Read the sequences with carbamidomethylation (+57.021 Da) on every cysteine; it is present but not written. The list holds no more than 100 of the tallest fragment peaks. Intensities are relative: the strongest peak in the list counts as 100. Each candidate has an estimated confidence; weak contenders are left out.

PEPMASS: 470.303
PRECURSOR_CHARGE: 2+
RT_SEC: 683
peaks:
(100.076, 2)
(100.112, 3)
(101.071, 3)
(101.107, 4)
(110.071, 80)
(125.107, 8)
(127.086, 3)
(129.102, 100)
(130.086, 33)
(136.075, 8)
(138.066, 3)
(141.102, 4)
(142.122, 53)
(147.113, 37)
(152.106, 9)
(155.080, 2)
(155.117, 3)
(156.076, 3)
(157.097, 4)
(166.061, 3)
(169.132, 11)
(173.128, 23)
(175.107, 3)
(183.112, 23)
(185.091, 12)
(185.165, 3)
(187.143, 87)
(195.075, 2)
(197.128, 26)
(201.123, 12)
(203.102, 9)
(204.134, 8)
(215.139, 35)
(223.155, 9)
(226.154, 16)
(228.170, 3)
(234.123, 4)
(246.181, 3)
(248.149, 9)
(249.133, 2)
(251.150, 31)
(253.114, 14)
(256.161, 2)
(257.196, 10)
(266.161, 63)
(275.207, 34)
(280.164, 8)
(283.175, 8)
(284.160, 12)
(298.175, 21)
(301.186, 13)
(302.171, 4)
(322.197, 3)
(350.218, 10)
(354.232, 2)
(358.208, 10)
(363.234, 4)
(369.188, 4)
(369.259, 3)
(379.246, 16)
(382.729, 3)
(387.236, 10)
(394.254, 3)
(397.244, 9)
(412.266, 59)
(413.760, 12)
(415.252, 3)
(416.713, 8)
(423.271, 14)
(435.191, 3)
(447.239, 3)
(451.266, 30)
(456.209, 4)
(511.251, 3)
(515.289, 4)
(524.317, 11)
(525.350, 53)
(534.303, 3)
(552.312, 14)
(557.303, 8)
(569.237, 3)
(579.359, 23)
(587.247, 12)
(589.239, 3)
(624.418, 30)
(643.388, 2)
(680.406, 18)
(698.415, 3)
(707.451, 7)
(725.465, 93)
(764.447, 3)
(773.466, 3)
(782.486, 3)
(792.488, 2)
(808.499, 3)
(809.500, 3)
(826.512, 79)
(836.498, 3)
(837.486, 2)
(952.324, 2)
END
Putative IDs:
- ITTVLHKK	high, 99%
Chemical formula: C43H78N12O11
From protein: Elongation factor Tu (tuf, P33166)
Observed mass: 938.591 Da
Cleavage: one end was not made by the enzyme
Order taken from the database: none
Interpreted peaks:
147.113: y1
275.207: y2
412.266: y3
525.350: y4
624.418: y5
725.465: y6
363.234: y6^2
826.512: y7
413.760: y7^2
215.139: b2
415.252: b4
129.102: y1-H2O
130.086: y1-NH3
257.196: y2-H2O
394.254: y3-H2O
707.451: y6-H2O
354.232: y6-H2O^2
808.499: y7-H2O
197.128: b2-H2O
298.175: b3-H2O
187.143: a2
173.128: int TV-CO
175.107: int TT-CO
183.112: int TV-H2O
185.091: int TT-H2O
201.123: int TV
203.102: int TT
223.155: int LH-CO
251.150: int LH
266.161: int HK
284.160: int TTV-H2O
302.171: int TTV
350.218: int VLH
379.246: int LHK
451.266: int TVLH
101.107: immonium K
110.071: immonium H

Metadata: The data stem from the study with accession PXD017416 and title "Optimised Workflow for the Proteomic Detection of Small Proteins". Sample origin: Bacillus subtilis subsp. subtilis str. 168. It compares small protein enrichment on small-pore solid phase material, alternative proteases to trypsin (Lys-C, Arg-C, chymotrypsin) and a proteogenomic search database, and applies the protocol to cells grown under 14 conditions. Experimental condition: strain: 168 trp+; material: cells (intracellular proteins); extract: Lys-C digest; method: Q Exactive, HCD. Proteolytic enzyme: trypsin. Fragmentation type: HCD.